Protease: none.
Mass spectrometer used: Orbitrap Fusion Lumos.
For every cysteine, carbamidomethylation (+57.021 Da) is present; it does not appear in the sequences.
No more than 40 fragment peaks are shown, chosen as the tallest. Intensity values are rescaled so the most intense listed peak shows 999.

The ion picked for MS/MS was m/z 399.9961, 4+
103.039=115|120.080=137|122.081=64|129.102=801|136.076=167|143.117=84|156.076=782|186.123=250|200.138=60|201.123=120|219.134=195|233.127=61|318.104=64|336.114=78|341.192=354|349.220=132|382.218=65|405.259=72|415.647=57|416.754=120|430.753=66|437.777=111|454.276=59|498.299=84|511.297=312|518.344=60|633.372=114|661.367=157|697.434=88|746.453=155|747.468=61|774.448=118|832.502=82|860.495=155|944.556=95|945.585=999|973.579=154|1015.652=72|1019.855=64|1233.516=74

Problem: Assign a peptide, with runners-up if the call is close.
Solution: AKDIIRYIIGIGKH, confident

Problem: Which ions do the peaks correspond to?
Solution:
945.585	a8
156.076	y1
341.192	y3
511.297	y5
136.076	immonium Y
860.495	b7
973.579	b8
349.220	b6(2+)
697.434	b6
498.299	internal DIIR
832.502	a7
430.753	b7(2+)
200.138	b2
454.276	y4

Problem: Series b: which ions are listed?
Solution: b2, b6, b7 and b8.

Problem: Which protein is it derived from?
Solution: Integrin alpha-L (ITGAL, P20701, Homo sapiens), residues 276 to 289.

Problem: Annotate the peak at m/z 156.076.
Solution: The m/z 156.076 peak is y1, meaning the last residue (H), charge 1+.

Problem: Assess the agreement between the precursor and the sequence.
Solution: Error +2.6 ppm vs. calculated m/z 399.9951.